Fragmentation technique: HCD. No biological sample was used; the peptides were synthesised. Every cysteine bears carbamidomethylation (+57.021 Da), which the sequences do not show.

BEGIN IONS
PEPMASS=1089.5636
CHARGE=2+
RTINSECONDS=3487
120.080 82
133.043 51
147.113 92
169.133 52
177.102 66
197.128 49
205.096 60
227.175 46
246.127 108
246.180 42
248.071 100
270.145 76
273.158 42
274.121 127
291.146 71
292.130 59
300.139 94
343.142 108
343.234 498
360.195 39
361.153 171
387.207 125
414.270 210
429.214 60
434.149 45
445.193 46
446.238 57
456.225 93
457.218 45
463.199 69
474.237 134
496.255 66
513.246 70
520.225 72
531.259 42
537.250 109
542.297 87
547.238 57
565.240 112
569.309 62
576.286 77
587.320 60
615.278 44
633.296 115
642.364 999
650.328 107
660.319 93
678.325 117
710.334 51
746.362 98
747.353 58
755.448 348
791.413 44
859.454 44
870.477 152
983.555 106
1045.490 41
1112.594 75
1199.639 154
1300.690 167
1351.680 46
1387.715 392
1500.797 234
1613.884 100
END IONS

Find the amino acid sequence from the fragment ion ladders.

Given a precursor m/z of 1089.5636 and a charge of 2+, the neutral mass equals 2177.113 Da.

The y series goes from the C-terminus, and its starting value is water plus a proton (19.018):
y1 147.113: +128.095 = K
y2 246.180: +99.067 = V
y3 343.234: +97.054 = P
y4 414.270: +71.036 = A
y6 642.364: +228.094 = a mass that would fit D + L/I, or E + V, or M + P, or N + N
y7 755.448: +113.084 = L/I
y8 870.477: +115.029 = D
y9 983.555: +113.078 = L/I
y10 1112.594: +129.039 = E
y11 1199.639: +87.045 = S
y12 1300.690: +101.051 = T
y13 1387.715: +87.025 = S
y14 1500.797: +113.082 = L/I
y15 1613.884: +113.087 = L/I
The whole peptide (MH+) lies 564.24 above the last y ion, matching a stretch of undetermined residues

b fragments, read from the N-terminus, starting with one proton (1.007):
b2 205.096: +204.089 = a mass that would fit F + G
b3 292.130: +87.034 = S
b5 565.240: +273.110 = a mass that would fit C(+57.02) + L/I, or S + W
b6 678.325: +113.085 = L/I
b7 791.413: +113.088 = L/I

Result: {204.089}S{273.110}LLSTSELDL{228.094}APVK, incomplete where a mass is shown. Any L could be I.

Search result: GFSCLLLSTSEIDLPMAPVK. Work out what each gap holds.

- GF: calculated 204.090, observed 204.089
- C[Carbamidomethyl]L: calculated 273.115, observed 273.110
- PM: calculated 228.093, observed 228.094
Total: 2177.111 Da calculated, 2177.113 Da from the precursor.

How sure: 99%
Peak labels: y1+ at 147.113, y2+ at 246.180, y3+ at 343.234, y4+ at 414.270, y6+ at 642.364, y7+ at 755.448, y8+ at 870.477, y9+ at 983.555, y10+ at 1112.594, y11+ at 1199.639, y12+ at 1300.690, y13+ at 1387.715, y14+ at 1500.797, y15+ at 1613.884, b2+ at 205.096, b3+ at 292.130, b5+ at 565.240, b6+ at 678.325, b7+ at 791.413, b3-H2O+ at 274.121, b4-H2O+ at 434.149, b5-H2O+ at 547.238, b6-H2O+ at 660.319, a2+ at 177.102, a5+ at 537.250, a6+ at 650.328, int. PV-CO at 169.133, int. PV at 197.128, int. LL at 227.175, int. SC at 248.071, int. PMA at 300.139, int. SCL-H2O at 343.142, int. SCL at 361.153, int. CLL at 387.207, int. SEID at 445.193, int. SCLL at 474.237, int. PMAPV at 496.255, imm F at 120.080, imm C(cam) at 133.043